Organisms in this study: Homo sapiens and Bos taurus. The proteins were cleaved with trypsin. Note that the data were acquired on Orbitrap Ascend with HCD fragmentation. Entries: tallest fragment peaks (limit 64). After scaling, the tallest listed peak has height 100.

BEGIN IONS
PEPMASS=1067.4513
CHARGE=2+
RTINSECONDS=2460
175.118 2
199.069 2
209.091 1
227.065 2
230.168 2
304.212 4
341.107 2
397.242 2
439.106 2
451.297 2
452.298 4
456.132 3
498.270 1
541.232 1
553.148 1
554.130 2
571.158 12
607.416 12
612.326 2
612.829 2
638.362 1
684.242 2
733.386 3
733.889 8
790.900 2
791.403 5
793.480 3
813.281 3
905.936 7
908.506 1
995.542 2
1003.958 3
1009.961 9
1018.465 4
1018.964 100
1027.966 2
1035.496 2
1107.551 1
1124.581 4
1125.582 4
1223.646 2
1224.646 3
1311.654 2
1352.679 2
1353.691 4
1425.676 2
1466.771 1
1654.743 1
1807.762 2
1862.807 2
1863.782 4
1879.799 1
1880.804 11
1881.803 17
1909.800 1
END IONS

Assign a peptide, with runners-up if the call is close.
1. [Acetyl]-S[Phospho]DNDDIEVESDADK[TMTpro]R (prob. 0.99)

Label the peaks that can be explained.
- 175.118: y1 +R
- 607.416: y2 +K[TMTpro]
- 793.480: y4 +AD
- 908.506: y5 +D
- 995.542: y6 +S
- 1124.581: y7 +E
- 1223.646: y8 +V
- 612.326: y8 2+
- 1352.679: y9 +E
- 733.386: y10 2+ +I
- 790.900: y11 2+ +D
- 1107.551: y7-NH3
- 227.065: b2-H3PO4
- 341.107: b3-H3PO4
- 456.132: b4-H3PO4
- 571.158: b5-H3PO4
- 684.242: b6-H3PO4
- 813.281: b7-H3PO4
- 1018.465: p-H3PO4 2+
- 612.829: y8 2+ isotope
- 1125.582: y7 isotope
- 1224.646: y8 isotope
- 1353.691: y9 isotope

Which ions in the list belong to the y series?
y1, y2, y4, y5, y6, y7, y8, y9, y10 and y11.

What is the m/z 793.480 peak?
That's y4 at m/z 793.480, in other words the last 4 residues (ADKR), charge 1+.

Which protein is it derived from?
Isoform 2 of Protein max (MAX, P61244-2, Homo sapiens), residues 2 to 16 (shared; other genes: 3).

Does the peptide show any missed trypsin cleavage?
The missed-cleavage count is 1, with no cut after K14.